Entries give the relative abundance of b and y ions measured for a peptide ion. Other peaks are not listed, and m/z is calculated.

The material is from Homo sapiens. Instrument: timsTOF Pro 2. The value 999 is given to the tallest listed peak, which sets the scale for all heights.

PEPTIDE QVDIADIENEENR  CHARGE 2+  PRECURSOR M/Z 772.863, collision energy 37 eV
1317.592 = 291 "y11", 1089.481 = 599 "y9", 1018.444 = 460 "y8"
903.417 = 993 "y7", 790.333 = 484 "y6", 755.393 = 509 "b7"
661.290 = 999 "y5", 642.309 = 539 "b6", 527.282 = 454 "b5"
343.161 = 394 "b3"

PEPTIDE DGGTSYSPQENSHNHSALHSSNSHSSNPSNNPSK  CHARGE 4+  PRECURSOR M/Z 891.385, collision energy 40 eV
1255.566 = 819 "y12", 1170.527 = 743 "y22(2+)", 1022.406 = 196 "b10"
893.364 = 495 "b9", 857.411 = 512 "y8", 840.870 = 999 "y16(2+)"
581.220 = 615 "b6", 418.157 = 888 "b5"

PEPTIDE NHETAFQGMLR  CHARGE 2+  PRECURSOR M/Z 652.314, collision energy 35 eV
1052.519 = 523 "y9", 923.477 = 537 "y8", 822.429 = 836 "y7"
751.392 = 476 "y6", 700.305 = 306 "b6", 553.237 = 679 "b5"
482.199 = 652 "b4", 476.265 = 550 "y4", 252.109 = 999 "b2"

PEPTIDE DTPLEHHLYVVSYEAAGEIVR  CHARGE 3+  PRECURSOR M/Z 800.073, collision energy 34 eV
1205.595 = 175 "b10", 1106.526 = 294 "b9", 1094.548 = 648 "y10"
1063.016 = 579 "b19(2+)", 1007.516 = 447 "y9", 943.463 = 315 "b8"
913.441 = 44 "b16(2+)", 877.923 = 416 "b15(2+)", 844.452 = 618 "y8"
842.404 = 504 "b14(2+)", 830.379 = 478 "b7", 715.410 = 408 "y7"
696.351 = 999 "b12(2+)", 693.320 = 320 "b6", 652.835 = 819 "b11(2+)"
644.373 = 350 "y6", 603.301 = 675 "b10(2+)", 573.336 = 692 "y5"
553.767 = 964 "b9(2+)", 504.261 = 298 "y9(2+)", 387.271 = 456 "y3"
314.135 = 456 "b3"

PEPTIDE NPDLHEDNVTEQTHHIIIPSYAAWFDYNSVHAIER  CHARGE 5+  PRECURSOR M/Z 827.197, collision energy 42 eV
1370.685 = 483 "y23(2+)", 1350.644 = 516 "y11", 1298.625 = 644 "b23(2+)"
1227.588 = 67 "b21(2+)", 1203.575 = 442 "y10", 1146.056 = 228 "b20(2+)"
1135.501 = 751 "b10", 1088.548 = 999 "y9", 1054.014 = 879 "b18(2+)"
1013.476 = 758 "y17(2+)", 997.472 = 992 "b17(2+)", 940.930 = 248 "b16(2+)"
935.385 = 429 "b8", 925.485 = 630 "y8", 884.388 = 335 "b15(2+)"
821.342 = 557 "b7", 815.858 = 449 "b14(2+)", 811.442 = 221 "y7"
804.384 = 429 "y13(2+)", 768.865 = 409 "y12(2+)", 724.410 = 697 "y6"
706.315 = 590 "b6", 675.826 = 570 "y11(2+)", 625.342 = 664 "y5"
602.291 = 945 "y10(2+)", 577.273 = 463 "b5", 544.778 = 858 "y9(2+)"
488.283 = 711 "y4", 463.246 = 670 "y8(2+)", 417.246 = 711 "y3"
304.162 = 684 "y2"

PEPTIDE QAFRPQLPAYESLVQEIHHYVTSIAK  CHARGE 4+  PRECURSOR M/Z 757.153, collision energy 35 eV
1524.817 = 254 "y13", 1168.647 = 401 "y10", 1093.068 = 482 "y19(2+)"
1055.563 = 634 "y9", 1044.542 = 679 "y18(2+)", 1009.558 = 380 "b9"
1009.023 = 385 "y17(2+)", 927.491 = 446 "y16(2+)", 918.504 = 461 "y8"
862.970 = 999 "y15(2+)", 841.468 = 533 "b7", 819.454 = 720 "y14(2+)"
781.445 = 517 "y7", 762.912 = 487 "y13(2+)", 728.384 = 467 "b6"
713.378 = 340 "y12(2+)", 651.336 = 330 "b11(2+)", 649.349 = 603 "y11(2+)"
600.325 = 249 "b5", 584.827 = 573 "y10(2+)", 528.285 = 730 "y9(2+)"
519.314 = 548 "y5", 469.764 = 375 "b8(2+)", 418.266 = 578 "y4"

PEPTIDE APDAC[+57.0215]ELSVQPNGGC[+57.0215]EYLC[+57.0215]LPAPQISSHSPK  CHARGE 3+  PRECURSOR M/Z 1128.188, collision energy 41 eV
1514.702 = 792 "y27(2+)", 1421.721 = 136 "y13", 1313.623 = 579 "y24(2+)"
1261.690 = 112 "y12", 1220.573 = 644 "y22(2+)", 1168.530 = 225 "b11"
1156.544 = 130 "y21(2+)", 1148.606 = 639 "y11", 1071.478 = 296 "b10"
980.516 = 627 "y9", 943.419 = 508 "b9", 757.319 = 426 "b7"
711.364 = 550 "y13(2+)", 644.234 = 367 "b6", 642.321 = 467 "y6"
574.807 = 839 "y11(2+)", 490.762 = 999 "y9(2+)"

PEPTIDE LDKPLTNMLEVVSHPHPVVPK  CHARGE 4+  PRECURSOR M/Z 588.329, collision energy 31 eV
1440.777 = 220 "b13", 1195.695 = 344 "y11", 1096.626 = 117 "y10"
997.558 = 198 "y9", 997.548 = 238 "y18(2+)", 913.481 = 699 "b8"
910.526 = 40 "y8", 906.477 = 304 "b16(2+)", 782.441 = 329 "b7"
773.467 = 351 "y7", 719.414 = 355 "y13(2+)", 676.414 = 380 "y6"
668.398 = 252 "b6", 662.872 = 282 "y12(2+)", 598.351 = 399 "y11(2+)"
567.350 = 223 "b5", 548.817 = 999 "y10(2+)", 539.355 = 421 "y5"
455.767 = 454 "y8(2+)", 454.266 = 70 "b4", 343.234 = 611 "y3"
244.166 = 593 "y2"

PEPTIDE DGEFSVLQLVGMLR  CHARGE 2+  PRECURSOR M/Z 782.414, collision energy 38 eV
1276.624 = 270 "b12", 1262.729 = 170 "y11", 1115.661 = 410 "y10"
1028.629 = 518 "y9", 989.494 = 207 "b9", 929.560 = 692 "y8"
876.410 = 361 "b8", 816.476 = 639 "y7", 748.351 = 568 "b7"
688.417 = 452 "y6", 635.267 = 133 "b6", 575.333 = 887 "y5"
536.199 = 257 "b5", 476.265 = 999 "y4", 419.243 = 456 "y3"
302.098 = 406 "b3"

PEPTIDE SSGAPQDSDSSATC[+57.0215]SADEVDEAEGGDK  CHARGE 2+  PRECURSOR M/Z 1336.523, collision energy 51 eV
1481.570 = 114 "y14", 1163.470 = 559 "y11", 932.359 = 513 "b10"
919.400 = 238 "y9", 845.327 = 248 "b9", 820.332 = 300 "y8"
705.305 = 383 "y7", 643.268 = 564 "b7", 576.262 = 621 "y6"
505.225 = 352 "y5", 376.183 = 999 "y4"

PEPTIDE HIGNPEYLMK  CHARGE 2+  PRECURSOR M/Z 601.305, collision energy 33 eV
1064.544 = 418 "y9", 1055.498 = 572 "b9", 951.460 = 826 "y8"
924.457 = 672 "b8", 780.396 = 999 "y6", 648.310 = 781 "b6"
554.301 = 763 "y4", 519.267 = 826 "b5"

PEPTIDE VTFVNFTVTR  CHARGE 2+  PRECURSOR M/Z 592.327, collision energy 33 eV
1084.579 = 338 "y9", 983.531 = 689 "y8", 836.462 = 449 "y7"
809.419 = 180 "b7", 737.394 = 999 "y6", 708.372 = 375 "b6"
623.351 = 495 "y5", 561.303 = 365 "b5", 476.283 = 342 "y4"
447.260 = 740 "b4", 348.192 = 453 "b3"